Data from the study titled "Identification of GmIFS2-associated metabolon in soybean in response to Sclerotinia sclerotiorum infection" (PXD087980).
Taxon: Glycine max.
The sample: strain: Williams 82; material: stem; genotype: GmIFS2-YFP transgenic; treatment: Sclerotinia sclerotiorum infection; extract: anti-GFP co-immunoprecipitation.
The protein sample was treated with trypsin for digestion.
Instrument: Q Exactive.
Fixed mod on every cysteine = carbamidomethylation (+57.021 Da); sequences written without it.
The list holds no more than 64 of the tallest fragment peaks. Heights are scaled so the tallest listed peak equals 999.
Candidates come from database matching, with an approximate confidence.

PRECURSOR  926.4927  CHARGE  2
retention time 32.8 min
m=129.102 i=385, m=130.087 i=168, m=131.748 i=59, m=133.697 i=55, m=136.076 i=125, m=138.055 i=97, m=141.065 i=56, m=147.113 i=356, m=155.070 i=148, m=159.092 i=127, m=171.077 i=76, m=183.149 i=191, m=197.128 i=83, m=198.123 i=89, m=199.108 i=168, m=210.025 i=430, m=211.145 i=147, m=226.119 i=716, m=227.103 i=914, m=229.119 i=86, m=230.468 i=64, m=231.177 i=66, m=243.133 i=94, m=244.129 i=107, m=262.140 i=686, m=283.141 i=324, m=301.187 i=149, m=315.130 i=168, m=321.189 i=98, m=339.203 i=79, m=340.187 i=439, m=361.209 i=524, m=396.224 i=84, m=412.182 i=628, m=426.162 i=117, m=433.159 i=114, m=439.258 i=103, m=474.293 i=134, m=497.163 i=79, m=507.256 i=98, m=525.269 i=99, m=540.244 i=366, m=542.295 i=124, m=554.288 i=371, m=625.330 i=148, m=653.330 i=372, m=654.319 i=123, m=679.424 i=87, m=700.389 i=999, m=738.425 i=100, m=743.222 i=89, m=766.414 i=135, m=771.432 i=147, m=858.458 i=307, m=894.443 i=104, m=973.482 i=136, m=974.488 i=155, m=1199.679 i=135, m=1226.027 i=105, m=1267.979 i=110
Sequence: LPQGEQLLDSAPEIVDK
How sure: 99%
Chemical formula: C81H134N20O29; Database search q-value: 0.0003; Protein match: Coatomer subunit beta (LOC100802469, I1KG56); Protein positions: 161-177; Species: Glycine max; Observed mass: 1850.971 Da; Order taken from the database: L1-P2, P12-E13
Ion assignments: 129.102: y1-H2O, 130.087: y1-NH3, 147.113: y1, 183.149: a2, 211.145: b2, 244.129: y2-H2O, 262.140: y2, 283.141: int PQG, 315.130: int QGE, 321.189: b3-H2O, 339.203: b3, 340.187: int PEI, 361.209: y3, 396.224: b4, 412.182: int PQGE, 439.258: int PEIV, 474.293: y4, 507.256: b5-H2O, 525.269: b5, 540.244: int PQGEQ, 625.330: a6, 653.330: b6, 700.389: y6, 766.414: b7, 771.432: y7, 858.458: y8, 973.482: y9, 974.488: y9 iso1